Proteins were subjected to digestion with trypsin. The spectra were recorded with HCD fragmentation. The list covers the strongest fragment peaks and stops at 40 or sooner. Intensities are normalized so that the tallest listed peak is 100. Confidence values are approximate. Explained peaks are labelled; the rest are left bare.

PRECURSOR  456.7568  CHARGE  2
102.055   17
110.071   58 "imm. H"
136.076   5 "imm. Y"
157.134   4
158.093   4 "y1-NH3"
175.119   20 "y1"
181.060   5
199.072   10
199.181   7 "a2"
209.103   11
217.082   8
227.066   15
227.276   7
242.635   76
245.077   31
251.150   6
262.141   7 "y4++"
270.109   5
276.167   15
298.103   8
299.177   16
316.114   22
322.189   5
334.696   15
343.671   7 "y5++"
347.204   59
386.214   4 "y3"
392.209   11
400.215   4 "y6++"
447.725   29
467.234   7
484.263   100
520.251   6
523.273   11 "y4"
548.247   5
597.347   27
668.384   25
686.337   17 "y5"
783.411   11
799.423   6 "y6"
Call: ILYHNPR [probable]
Calculated mass: 911.4977 Da | Precursor mass error: +1.4 ppm | Share of listed intensity explained: 21% | Residues whose order the peaks leave open: N5-P6